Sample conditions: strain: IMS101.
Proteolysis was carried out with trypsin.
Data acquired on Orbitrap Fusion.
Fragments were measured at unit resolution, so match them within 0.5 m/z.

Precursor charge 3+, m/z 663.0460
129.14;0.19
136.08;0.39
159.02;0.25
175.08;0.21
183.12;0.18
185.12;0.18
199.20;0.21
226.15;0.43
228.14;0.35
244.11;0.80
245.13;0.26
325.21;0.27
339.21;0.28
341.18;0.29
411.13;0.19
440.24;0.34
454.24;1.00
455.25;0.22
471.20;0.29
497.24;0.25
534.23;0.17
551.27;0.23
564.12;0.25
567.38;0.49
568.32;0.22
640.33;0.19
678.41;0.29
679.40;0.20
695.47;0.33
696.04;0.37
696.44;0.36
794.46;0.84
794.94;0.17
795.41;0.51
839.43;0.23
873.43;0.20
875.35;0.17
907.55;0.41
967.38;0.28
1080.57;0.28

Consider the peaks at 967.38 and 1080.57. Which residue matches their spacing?
A gap of 113.19 fits leucine or isoleucine (L/I), residue mass 113.08.

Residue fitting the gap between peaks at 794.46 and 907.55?
The distance between the peaks is 113.09, which fits the residue mass of leucine or isoleucine (L/I), 113.08.

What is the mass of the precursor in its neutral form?
Result 1986.116 Da; calc: (m/z − 1.00728) × 3.

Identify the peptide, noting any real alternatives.
LNQDPQVDGILVQLPLPK (99%)

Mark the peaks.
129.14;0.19 y1-18
136.08;0.39 n/a
159.02;0.25 n/a
175.08;0.21 n/a
183.12;0.18 n/a
185.12;0.18 n/a
199.20;0.21 n/a
226.15;0.43 y2-18
228.14;0.35 b2
244.11;0.80 y2
245.13;0.26 n/a
325.21;0.27 n/a
339.21;0.28 y3-18 or b3-17
341.18;0.29 n/a
411.13;0.19 n/a
440.24;0.34 n/a
454.24;1.00 y4
455.25;0.22 y4 M+1
471.20;0.29 b4
497.24;0.25 n/a
534.23;0.17 n/a
551.27;0.23 b5-17
564.12;0.25 n/a
567.38;0.49 y5
568.32;0.22 n/a
640.33;0.19 n/a
678.41;0.29 y6-17
679.40;0.20 n/a
695.47;0.33 y6
696.04;0.37 n/a
696.44;0.36 b6
794.46;0.84 y7
794.94;0.17 n/a
795.41;0.51 n/a
839.43;0.23 n/a
873.43;0.20 n/a
875.35;0.17 n/a
907.55;0.41 y8
967.38;0.28 b9
1080.57;0.28 b10

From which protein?
Bifunctional protein FolD (folD, Q10X46), residues 85 to 102.